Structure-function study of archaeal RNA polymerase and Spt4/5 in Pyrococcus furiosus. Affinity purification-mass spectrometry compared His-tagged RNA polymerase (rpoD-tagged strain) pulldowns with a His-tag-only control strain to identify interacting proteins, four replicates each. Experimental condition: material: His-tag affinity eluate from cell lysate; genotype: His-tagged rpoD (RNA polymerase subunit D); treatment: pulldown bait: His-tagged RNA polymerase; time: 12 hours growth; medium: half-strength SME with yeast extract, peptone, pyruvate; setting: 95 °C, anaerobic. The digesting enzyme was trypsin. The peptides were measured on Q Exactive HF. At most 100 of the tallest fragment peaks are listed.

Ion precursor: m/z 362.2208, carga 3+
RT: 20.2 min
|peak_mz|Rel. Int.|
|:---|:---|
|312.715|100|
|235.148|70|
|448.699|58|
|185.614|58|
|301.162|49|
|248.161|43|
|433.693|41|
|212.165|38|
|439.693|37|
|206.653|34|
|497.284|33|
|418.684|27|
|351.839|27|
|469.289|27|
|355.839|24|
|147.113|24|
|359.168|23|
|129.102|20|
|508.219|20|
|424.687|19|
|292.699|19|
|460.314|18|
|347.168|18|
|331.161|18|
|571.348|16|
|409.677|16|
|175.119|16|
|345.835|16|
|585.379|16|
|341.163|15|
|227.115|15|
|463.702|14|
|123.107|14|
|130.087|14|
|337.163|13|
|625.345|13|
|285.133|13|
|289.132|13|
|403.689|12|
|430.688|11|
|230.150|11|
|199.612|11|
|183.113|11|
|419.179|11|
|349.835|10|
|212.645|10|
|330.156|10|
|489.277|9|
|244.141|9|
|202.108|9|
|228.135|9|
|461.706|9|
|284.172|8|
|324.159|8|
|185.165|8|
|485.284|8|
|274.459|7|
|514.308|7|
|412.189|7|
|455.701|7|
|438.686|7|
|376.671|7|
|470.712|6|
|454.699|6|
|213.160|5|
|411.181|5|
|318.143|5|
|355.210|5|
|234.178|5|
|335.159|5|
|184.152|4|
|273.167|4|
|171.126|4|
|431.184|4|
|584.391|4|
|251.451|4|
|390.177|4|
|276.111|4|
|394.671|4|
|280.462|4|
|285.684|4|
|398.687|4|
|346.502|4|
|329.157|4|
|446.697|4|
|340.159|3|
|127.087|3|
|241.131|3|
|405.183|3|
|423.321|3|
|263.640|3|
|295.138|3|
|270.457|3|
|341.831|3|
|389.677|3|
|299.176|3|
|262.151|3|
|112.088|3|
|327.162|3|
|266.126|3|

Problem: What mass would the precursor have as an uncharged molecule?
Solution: It comes to 1083.641 Da, via (m/z − 1.00728) × 3.

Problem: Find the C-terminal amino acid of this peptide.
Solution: Residue: lysine (K).

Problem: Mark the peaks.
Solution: b3 301.162, y2 248.161, b5 497.284, a5 469.289, y1 147.113, y1-H2O 129.102, y4 460.314, y5-NH3 571.348, b2-NH3 227.115, y1-NH3 130.087, b6 625.345, y2-H2O 230.150, b4 2+ 199.612, b2 244.141, a3 273.167, y5-H2O 2+ 285.684, R-NH3 immonium 112.088

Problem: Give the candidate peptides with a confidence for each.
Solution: SRGPVQVLTK 99%

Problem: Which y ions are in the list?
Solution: y1, y2 and y4.